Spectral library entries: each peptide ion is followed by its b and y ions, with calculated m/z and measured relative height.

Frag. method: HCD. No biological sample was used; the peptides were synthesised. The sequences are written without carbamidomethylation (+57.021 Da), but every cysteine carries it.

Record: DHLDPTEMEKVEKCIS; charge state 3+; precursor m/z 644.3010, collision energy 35
106.050, 4 <y1>
110.071, 9 <immonium H>
219.134, 7 <y2>
253.093, 100 <b2>
366.177, 26 <b3>
379.165, 5 <y3>
432.236, 3 <y7^2+>
481.204, 34 <b4>
507.260, 5 <y4>
562.278, 10 <y9^2+>
578.257, 2 <b5>
636.302, 4 <y5>
648.300, 2 <b11^2+>
677.323, 1 <y11^2+>
679.305, 4 <b6>
712.822, 3 <b12^2+>
725.849, 9 <y12^2+>
735.371, 4 <y6>
776.869, 3 <b13^2+>
783.363, 3 <y13^2+>
808.347, 10 <b7>
839.905, 2 <y14^2+>
856.885, 2 <b14^2+>
863.466, 4 <y7>
939.388, 4 <b8>
992.508, 2 <y8>
1068.430, 3 <b9>
1123.549, 2 <y9>

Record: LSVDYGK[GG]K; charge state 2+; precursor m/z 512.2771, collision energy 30
147.113, 4 <y1>
201.123, 39 <b2>
305.171, 1 <y4^2+>
389.251, 10 <y2>
412.219, 10 <y6^2+>
415.219, 7 <b4>
446.272, 28 <y3>
455.735, 5 <y7^2+>
609.336, 59 <y4>
724.362, 100 <y5>
823.431, 72 <y6>
877.441, 1 <b7>
910.463, 78 <y7>

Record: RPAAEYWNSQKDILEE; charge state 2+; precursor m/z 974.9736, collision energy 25
525.278, 13 <b5>
688.341, 13 <b6>
723.842, 73 <b12^2+>
746.393, 7 <y6>
780.384, 100 <b13^2+>
836.926, 53 <b14^2+>
874.421, 20 <b7>
901.447, 60 <b15^2+>
988.464, 20 <b8>
1075.496, 13 <b9>
1203.554, 33 <b10>
1331.649, 7 <b11>

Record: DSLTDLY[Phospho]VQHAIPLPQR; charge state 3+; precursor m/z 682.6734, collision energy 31
175.119, 14 <y1>
203.066, 14 <b2>
316.150, 4 <b3>
400.230, 20 <y3>
417.198, 8 <b4>
466.277, 8 <y8^2+>
513.314, 4 <y4>
579.841, 3 <y10^2+>
610.367, 100 <y5>
645.309, 2 <b6>
701.356, 27 <y11^2+>
723.451, 22 <y6>
757.898, 31 <y12^2+>
794.488, 25 <y7>
815.411, 45 <y13^2+>
865.935, 67 <y14^2+>
922.477, 10 <y15^2+>
931.547, 18 <y8>
1059.606, 13 <y9>
1158.674, 2 <y10>

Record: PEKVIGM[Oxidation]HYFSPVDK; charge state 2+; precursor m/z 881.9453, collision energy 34
147.113, 19 <y1>
227.103, 54 <b2>
262.140, 60 <y2>
355.198, 43 <b3>
454.266, 100 <b4>
458.261, 60 <y4>
545.293, 46 <y5>
567.350, 15 <b5>
653.318, 14 <b11^2+>
692.361, 16 <y6>
768.898, 12 <y13^2+>
808.893, 17 <b14^2+>
855.425, 14 <y7>
1196.541, 41 <y10>

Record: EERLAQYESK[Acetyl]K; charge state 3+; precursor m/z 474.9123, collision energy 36
147.113, 23 <y1>
317.218, 53 <y2>
348.682, 1 <y5^2+>
364.190, 1 <b6^2+>
404.250, 100 <y3>
415.194, 23 <b3>
528.278, 16 <b4>
533.293, 60 <y4>
582.822, 5 <y9^2+>
599.315, 49 <b5>
647.344, 2 <y10^2+>
696.356, 53 <y5>
727.373, 44 <b6>
824.415, 3 <y6>
890.437, 4 <b7>

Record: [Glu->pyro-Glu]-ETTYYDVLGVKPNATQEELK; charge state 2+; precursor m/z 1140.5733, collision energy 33
147.113, 16 <y1>
260.197, 20 <y2>
314.135, 8 <b3>
389.239, 7 <y3>
477.198, 100 <b4>
518.282, 9 <y4>
579.312, 4 <y10^2+>
640.261, 36 <b5>
646.341, 5 <y5>
657.357, 2 <y12^2+>
713.899, 4 <y13^2+>
747.388, 9 <y6>
755.288, 41 <b6>
763.433, 6 <y14^2+>
818.425, 5 <y7>
820.946, 2 <y15^2+>
854.357, 18 <b7>
902.478, 2 <y16^2+>
932.468, 3 <y8>
967.441, 4 <b8>
1024.462, 5 <b9>
1029.521, 53 <y9>
1157.616, 24 <y10>
1256.684, 4 <y11>
1313.706, 24 <y12>
1426.790, 12 <y13>
1525.858, 2 <y14>
1640.885, 3 <y15>
1803.949, 1 <y16>

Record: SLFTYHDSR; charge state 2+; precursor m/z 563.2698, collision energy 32
175.119, 7 <y1>
201.123, 65 <b2>
257.622, 16 <y4^2+>
262.151, 100 <y2>
339.154, 21 <y5^2+>
348.192, 14 <b3>
377.178, 21 <y3>
389.678, 29 <y6^2+>
449.239, 6 <b4>
463.212, 72 <y7^2+>
514.237, 55 <y4>
519.754, 9 <y8^2+>
677.300, 70 <y5>
749.362, 2 <b6>
778.348, 100 <y6>
864.389, 8 <b7>
925.416, 100 <y7>
1038.500, 1 <y8>

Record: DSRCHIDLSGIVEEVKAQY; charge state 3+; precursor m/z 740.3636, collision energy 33
182.081, 10 <y1>
310.140, 4 <y2>
328.632, 13 <b5^2+>
359.167, 4 <b3>
381.177, 2 <y3>
385.174, 17 <b6^2+>
442.688, 100 <b7^2+>
499.230, 25 <b8^2+>
509.272, 20 <y4>
519.198, 2 <b4>
542.746, 15 <b9^2+>
571.256, 81 <b10^2+>
608.340, 9 <y5>
627.798, 22 <b11^2+>
656.257, 22 <b5>
677.333, 9 <b12^2+>
737.383, 8 <y6>
741.854, 8 <b13^2+>
769.341, 8 <b6>
806.375, 10 <b14^2+>
855.909, 1 <b15^2+>
866.425, 13 <y7>
884.368, 13 <b7>
955.475, 2 <b17^2+>
965.494, 10 <y8>
997.452, 4 <b8>
1084.484, 2 <b9>
1135.599, 2 <y10>
1141.505, 10 <b10>
1222.631, 2 <y11>
1254.590, 4 <b11>

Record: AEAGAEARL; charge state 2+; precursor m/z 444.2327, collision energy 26
201.087, 54 <b2>
272.124, 7 <b3>
280.164, 2 <y5^2+>
288.203, 2 <y2>
308.674, 2 <y6^2+>
329.146, 3 <b4>
344.193, 7 <y7^2+>
359.240, 11 <y3>
400.183, 1 <b5>
408.714, 1 <y8^2+>
488.283, 15 <y4>
559.320, 10 <y5>
616.341, 44 <y6>
687.378, 100 <y7>
816.421, 2 <y8>

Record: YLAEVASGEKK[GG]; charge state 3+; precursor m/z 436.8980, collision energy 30
131.081, 2 <y1^2+>
259.650, 5 <y3^2+>
277.155, 39 <b2>
331.677, 10 <y5^2+>
348.192, 19 <b3>
367.196, 2 <y6^2+>
389.251, 34 <y2>
416.730, 4 <y7^2+>
477.234, 34 <b4>
516.770, 2 <y9^2+>
518.293, 20 <y3>
575.315, 56 <y4>
576.303, 21 <b5>
647.340, 3 <b6>
662.347, 100 <y5>
733.384, 66 <y6>
734.372, 19 <b7>
832.452, 33 <y7>
961.495, 4 <y8>
1032.532, 4 <y9>

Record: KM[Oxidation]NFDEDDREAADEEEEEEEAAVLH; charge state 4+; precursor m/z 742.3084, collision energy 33
156.077, 100 <y1>
269.161, 57 <y2>
276.138, 5 <b2>
368.229, 24 <y3>
439.266, 30 <y4>
510.303, 28 <y5>
639.346, 24 <y6>
648.762, 3 <b10^2+>
652.276, 5 <b5>
684.280, 11 <b11^2+>
719.799, 16 <b12^2+>
768.389, 21 <y7>
777.312, 43 <b13^2+>
841.834, 35 <b14^2+>
896.345, 3 <b7>
897.431, 11 <y8>
906.355, 36 <b15^2+>
970.876, 22 <b16^2+>
1035.397, 16 <b17^2+>
1099.919, 8 <b18^2+>
1164.440, 5 <b19^2+>